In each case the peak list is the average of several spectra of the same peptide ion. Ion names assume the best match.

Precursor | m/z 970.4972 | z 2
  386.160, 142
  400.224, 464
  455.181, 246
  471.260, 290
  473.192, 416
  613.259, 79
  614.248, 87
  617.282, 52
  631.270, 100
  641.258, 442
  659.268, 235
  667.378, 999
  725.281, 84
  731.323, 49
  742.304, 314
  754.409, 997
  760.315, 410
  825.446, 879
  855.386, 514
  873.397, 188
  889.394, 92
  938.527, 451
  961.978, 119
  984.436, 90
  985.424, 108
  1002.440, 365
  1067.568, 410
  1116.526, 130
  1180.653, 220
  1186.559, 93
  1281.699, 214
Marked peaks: y3 +PQR = 400.224; y4 +A = 471.260; y6 +PV = 667.378; y7 +S = 754.409; y8 +A = 825.446; y9 +I = 938.527; y10 +E = 1067.568; y11 +L = 1180.653; y12 +T = 1281.699; b4 = 386.160; b5 +S = 473.192; b6 +W = 659.268; b7 +T = 760.315; b8 +L = 873.397; b9 +E = 1002.440; b11 +IA = 1186.559; b5-H2O = 455.181; b6-H2O = 641.258; b7-H2O = 742.304; b8-H2O = 855.386; b9-H2O = 984.436; a6 = 631.270; precursor-NH3²⁺ = 961.978; b9-H2O isotope = 985.424
Ranked matches:
  [Acetyl]-ASANSWTLEIASPVAPQR (prob. 99%)
Monoisotopic mass: 1938.9799 Da | Explained intensity: 94%

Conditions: This one is from Zea mays. Precursor fragmentation: CID.